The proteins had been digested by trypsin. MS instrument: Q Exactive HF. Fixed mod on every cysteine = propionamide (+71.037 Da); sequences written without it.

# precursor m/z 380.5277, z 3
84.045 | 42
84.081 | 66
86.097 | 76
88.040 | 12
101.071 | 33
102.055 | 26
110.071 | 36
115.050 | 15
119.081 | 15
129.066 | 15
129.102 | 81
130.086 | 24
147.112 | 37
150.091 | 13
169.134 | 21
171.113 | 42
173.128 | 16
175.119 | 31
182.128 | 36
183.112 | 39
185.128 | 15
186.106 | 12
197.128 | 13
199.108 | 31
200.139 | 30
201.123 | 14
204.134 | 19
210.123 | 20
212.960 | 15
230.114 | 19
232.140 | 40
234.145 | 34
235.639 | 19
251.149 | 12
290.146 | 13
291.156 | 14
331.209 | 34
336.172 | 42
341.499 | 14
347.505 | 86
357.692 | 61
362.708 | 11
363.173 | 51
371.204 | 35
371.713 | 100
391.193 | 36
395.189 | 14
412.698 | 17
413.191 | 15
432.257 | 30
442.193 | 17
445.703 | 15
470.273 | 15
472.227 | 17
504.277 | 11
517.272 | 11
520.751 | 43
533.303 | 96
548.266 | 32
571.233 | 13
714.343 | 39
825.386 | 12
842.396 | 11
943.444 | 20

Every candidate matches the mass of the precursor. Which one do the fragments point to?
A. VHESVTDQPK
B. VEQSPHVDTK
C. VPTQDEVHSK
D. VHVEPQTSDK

The peptide is VPTQDEVHSK (C). b and y ions matched to peaks: 2 for A, 2 for B, 12 for C and 2 for D.

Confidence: confident
Peak annotations: 347.505 [y9+++] | 129.102 [y1-H2O] | 84.081 [Imm-K-NH3] | 520.751 [y9++] | 84.045 [Imm-E-H2O] | 714.343 [y6] | 147.112 [y1] | 110.071 [Imm-H] | 371.204 [y3] | 234.145 [y2] | 101.071 [Imm-Q] | 102.055 [Imm-E] | 130.086 [y1-NH3] | 169.134 [a2] | 943.444 [y8] | 235.639 [y4++] | 472.227 [y8++] | 412.698 [y7-H2O++] | 442.193 [int. PTQD] | 470.273 [y4] | 413.191 [y7-NH3++] | 291.156 [y5-H2O++] | 571.233 [int. PTQDE] | 197.128 [b2] | 88.040 [Imm-D] | 825.386 [y7-NH3] | 186.106 [y3++] | 842.396 [y7]